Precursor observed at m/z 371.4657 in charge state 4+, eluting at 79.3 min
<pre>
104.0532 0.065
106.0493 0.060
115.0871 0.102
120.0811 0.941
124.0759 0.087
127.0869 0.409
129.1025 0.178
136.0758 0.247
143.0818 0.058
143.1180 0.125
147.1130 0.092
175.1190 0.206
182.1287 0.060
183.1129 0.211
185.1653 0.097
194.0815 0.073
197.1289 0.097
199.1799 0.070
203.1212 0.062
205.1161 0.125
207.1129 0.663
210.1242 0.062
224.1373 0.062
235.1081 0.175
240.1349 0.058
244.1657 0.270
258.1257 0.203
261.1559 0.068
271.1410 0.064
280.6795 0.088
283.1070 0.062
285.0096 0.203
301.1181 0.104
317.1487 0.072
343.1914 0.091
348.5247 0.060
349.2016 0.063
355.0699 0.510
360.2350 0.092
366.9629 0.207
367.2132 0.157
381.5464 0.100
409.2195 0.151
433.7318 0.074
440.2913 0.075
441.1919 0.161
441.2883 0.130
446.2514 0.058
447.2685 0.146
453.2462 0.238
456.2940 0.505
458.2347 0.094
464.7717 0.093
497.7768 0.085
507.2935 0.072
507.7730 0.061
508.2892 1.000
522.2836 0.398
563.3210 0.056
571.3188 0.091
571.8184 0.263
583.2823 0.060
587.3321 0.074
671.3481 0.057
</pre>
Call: QVLVDRPDLSGRK
Confidence in the match: firm
Modified residues: none
Molecular formula: C63H111N21O20
Theoretical neutral mass: 1481.8314 Da
Intensity explained: 22%
Cleavages seen: 7 of 12
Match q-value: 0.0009
Ion assignments:
mz,ion
147.1130,y1
360.2350,y3
447.2685,y4
224.1373,y4++
280.6795,y5++
464.7717,y8++
522.2836,y9++
348.5247,y9+++
571.8184,y10++
381.5464,y10+++
440.2913,b4
446.2514,b12+++
129.1025,y1-H2O
210.1242,b2-H2O
453.2462,b8-H2O++
366.9629,prec-H2O++++
367.2132,prec-NH3++++

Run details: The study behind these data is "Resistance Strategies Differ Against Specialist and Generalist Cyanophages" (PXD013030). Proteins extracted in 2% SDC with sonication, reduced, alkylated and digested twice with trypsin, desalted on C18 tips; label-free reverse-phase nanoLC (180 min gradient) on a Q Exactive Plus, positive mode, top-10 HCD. enzyme=trypsin. Peptides were fragmented with HCD.